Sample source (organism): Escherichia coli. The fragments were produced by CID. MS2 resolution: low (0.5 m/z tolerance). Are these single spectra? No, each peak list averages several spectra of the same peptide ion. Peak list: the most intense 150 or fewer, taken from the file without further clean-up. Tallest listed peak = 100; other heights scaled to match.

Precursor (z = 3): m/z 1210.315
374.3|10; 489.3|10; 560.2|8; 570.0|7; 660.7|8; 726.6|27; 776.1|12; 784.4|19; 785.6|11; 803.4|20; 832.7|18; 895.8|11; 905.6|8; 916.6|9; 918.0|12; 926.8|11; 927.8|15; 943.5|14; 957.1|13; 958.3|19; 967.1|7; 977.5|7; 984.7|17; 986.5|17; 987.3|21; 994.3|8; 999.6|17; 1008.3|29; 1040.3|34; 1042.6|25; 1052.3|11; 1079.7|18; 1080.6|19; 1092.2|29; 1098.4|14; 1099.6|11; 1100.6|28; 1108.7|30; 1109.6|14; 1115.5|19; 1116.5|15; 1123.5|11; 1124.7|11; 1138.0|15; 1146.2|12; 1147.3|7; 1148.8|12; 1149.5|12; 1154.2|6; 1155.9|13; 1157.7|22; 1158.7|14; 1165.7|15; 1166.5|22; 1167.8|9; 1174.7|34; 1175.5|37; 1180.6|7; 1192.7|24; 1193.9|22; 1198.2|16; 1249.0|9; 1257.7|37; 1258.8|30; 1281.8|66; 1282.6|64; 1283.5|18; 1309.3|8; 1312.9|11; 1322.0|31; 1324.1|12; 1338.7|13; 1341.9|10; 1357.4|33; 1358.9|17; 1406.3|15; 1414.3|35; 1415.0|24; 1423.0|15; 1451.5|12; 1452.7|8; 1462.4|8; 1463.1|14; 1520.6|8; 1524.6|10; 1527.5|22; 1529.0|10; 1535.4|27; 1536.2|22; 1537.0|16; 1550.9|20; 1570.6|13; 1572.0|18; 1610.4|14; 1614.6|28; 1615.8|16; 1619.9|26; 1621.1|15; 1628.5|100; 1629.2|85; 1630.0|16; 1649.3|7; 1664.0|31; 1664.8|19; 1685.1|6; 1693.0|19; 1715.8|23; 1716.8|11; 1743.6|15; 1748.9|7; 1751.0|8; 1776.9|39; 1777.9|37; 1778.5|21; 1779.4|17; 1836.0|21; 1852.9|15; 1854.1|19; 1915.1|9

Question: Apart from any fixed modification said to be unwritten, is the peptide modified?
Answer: No, none to report.

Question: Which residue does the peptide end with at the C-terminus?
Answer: Lysine (K).

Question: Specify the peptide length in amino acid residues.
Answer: Length: 36 residues.

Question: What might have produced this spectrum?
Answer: VAGEALSRPVVSDGLVLIHTSNGQLQALNEADGAVK
ID confidence: secure

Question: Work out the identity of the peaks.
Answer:
- y4+, 374.3
- y5+ +D, 489.3
- y6+ +A, 560.2
- y8+ +NE, 803.4
- y9+ +L, 916.6
- y10+ +A, 987.3
- y11+ +Q, 1115.5
- y16+, 1614.6
- y17+ +T, 1715.8
- y18+ +H, 1852.9
- y18++, 926.8
- y20++ +LI, 1040.3
- y22++ +LV, 1146.2
- y23++ +G, 1174.7
- b8+, 784.4
- b11+ +PVV, 1079.7
- b12+ +S, 1166.5
- b13+ +D, 1281.8
- b14+ +G, 1338.7
- b15++ +L, 726.6
- b16+ +V, 1550.9
- b16++, 776.1
- b17+ +L, 1664.0
- b17++, 832.7
- b18+ +I, 1776.9
- b20++ +HT, 1008.3
- b22++ +SN, 1108.7
- b25++ +GQL, 1257.7
- b26++ +Q, 1322.0
- b27++ +A, 1357.4
- b30++ +LNE, 1535.4
- b32++ +AD, 1628.5
- b26-H2O++, 1312.9
- b8+ M+1, 785.6
- y11+ M+1, 1116.5
- b17+ M+1, 1664.8
- y17+ M+1, 1716.8
- b18+ M+1, 1777.9
- y18+ M+1, 1854.1

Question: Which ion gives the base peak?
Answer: The peak at m/z 1628.5 is the ion b32++, which here means the first 32 residues (VAGEALSRPVVSDGLVLIHTSNGQLQALNEAD), charge 2+.